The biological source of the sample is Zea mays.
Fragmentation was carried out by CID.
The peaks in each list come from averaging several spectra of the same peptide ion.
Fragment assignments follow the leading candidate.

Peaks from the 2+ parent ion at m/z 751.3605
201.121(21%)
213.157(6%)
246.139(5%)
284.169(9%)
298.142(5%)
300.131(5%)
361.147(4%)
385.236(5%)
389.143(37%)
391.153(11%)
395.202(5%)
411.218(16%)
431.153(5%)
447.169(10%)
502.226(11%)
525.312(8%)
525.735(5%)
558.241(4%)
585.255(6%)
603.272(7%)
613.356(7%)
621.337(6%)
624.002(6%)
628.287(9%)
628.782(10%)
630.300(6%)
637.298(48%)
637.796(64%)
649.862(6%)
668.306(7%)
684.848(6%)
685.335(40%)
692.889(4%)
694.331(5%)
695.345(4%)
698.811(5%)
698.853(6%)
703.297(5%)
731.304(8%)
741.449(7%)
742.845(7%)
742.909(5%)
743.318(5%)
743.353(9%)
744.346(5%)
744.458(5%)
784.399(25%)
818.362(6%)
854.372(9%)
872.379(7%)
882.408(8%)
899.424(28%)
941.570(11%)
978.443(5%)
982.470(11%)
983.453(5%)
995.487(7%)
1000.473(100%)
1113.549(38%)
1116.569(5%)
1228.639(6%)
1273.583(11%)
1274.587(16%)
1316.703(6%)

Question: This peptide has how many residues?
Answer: Residues: 12.

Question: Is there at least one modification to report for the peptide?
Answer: Yes. On the peptide: carbamidomethylation on C3 and carbamidomethylation on C8.

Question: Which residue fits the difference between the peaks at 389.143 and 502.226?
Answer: It works out to 113.083, which fits leucine or isoleucine (L/I) (residue mass 113.084).

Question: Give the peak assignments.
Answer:
284.169  y2 +HK
525.312  y4 +LQ
685.335  y5 +C(+57.02)
784.399  y6 +V
899.424  y7 +D
1000.473  y8 +T
1113.549  y9 +I
1273.583  y10 +C(+57.02)
637.298  y10(2+)
389.143  b3 +DIC(+57.02)
502.226  b4 +I
603.272  b5 +T
395.202  y3-NH3
668.306  y5-NH3
882.408  y7-NH3
982.470  y8-H2O
983.453  y8-NH3
628.287  y10-H2O(2+)
628.782  y10-NH3(2+)
585.255  b5-H2O
201.121  a2
361.147  a3
742.845  p-NH3(2+)
637.796  y10(2+) isotope
743.353  p-NH3(2+) isotope
1274.587  y10 isotope

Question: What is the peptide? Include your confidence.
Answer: DIC(+57.02)ITDVC(+57.02)LQHK
Reliability: confident, 99%
Other possibilities: none close

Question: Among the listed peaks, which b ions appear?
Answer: b3, b4 and b5.

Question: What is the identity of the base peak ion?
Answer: m/z 1000.473 corresponds to y8, i.e. the last 8 residues (TDVCLQHK), charge 1+.

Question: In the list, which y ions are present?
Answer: y2, y4, y5, y6, y7, y8, y9 and y10.

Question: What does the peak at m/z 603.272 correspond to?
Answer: Identity of m/z 603.272: b5 - the first 5 residues (DICIT), charge 1+.